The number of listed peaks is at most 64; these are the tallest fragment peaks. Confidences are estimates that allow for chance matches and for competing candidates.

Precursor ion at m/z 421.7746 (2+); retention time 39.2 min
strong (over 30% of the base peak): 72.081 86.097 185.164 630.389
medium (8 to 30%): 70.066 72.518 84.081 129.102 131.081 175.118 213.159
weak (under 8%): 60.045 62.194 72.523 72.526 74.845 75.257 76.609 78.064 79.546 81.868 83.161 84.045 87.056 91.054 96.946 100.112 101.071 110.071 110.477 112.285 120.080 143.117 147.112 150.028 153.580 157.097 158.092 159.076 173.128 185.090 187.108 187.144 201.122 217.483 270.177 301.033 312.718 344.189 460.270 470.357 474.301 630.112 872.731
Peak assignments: [(175.118, "y1"), (474.301, "y4"), (630.389, "y6"), (213.159, "b2"), (270.177, "b3"), (158.092, "y1-NH3"), (344.189, "y3-NH3"), (185.164, "a2"), (129.102, "internal VG-CO"), (157.097, "internal VG"), (173.128, "internal IS-CO"), (187.108, "internal SV"), (201.122, "internal IS"), (60.045, "imm. S"), (72.081, "imm. V"), (86.097, "imm. L/I")]
Potential peptides:
1) LVGVISVR - probable, 90%
Precursor error: -4.6 ppm; Share of listed intensity explained: 66%; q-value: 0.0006; Organism: Nitrospira moscoviensis; Precursor neutral mass: 841.535 Da; Order not shown by the fragments: L1-V2, I5-V7

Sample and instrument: Species sampled: Nitrospira moscoviensis. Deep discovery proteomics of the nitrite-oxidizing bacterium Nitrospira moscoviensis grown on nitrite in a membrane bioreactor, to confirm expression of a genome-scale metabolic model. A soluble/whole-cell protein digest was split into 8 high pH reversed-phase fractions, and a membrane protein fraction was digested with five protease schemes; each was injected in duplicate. Conditions of this sample: run type: fraction series; strain: M-1; genome: NZ_CP011801.1; material: cells; medium: NOB mineral salts medium with nitrite; setting: membrane bioreactor, steady state; extract: soluble protein fraction, high pH reversed-phase fractionated; fraction: high pH fraction 5. Peptides were produced with trypsin as the protease. Recorded on Q Exactive.